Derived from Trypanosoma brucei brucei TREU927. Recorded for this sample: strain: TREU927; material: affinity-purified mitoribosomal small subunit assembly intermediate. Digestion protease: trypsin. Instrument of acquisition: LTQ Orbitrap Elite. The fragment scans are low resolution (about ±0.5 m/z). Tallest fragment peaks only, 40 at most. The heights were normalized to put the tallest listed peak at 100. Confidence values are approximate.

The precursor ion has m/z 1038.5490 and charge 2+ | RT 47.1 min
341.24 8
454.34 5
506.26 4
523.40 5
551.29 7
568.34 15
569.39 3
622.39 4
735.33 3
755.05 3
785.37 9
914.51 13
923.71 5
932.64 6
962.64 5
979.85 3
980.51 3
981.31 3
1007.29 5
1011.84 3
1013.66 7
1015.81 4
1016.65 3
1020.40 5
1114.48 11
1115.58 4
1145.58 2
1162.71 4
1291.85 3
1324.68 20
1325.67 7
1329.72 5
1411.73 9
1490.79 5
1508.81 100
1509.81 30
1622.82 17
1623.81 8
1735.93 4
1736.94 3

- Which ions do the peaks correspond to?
  1508.81 [y_14], 1509.81 [y_14 isotope], 1324.68 [y_12], 1622.82 [y_15], 568.34 [b_5], 914.51 [y_8], 1114.48 [y_10], 1411.73 [y_13], 785.37 [y_7], 341.24 [b_3], 1623.81 [y_15 isotope], 551.29 [b_5-NH3], 1013.66 [y_9], 1325.67 [y_12 isotope], 932.64 [y_17^2+], 454.34 [b_4], 1490.79 [y_14-H2O], 962.64 [b_9], 1115.58 [y_10 isotope], 622.39 [y_6], 1735.93 [y_16], 1162.71 [b_11], 1736.94 [y_16 isotope], 755.05 [y_14^2+], 735.33 [b_7-NH3], 1291.85 [b_12], 569.39 [b_5 isotope], 1145.58 [b_11-NH3]

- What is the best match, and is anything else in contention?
    IVQLNPSPLTVEYTDGTTK (prob. 99%)

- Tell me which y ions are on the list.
  y6, y7, y8, y9, y10, y12, y13, y14, y15, y16 and y17.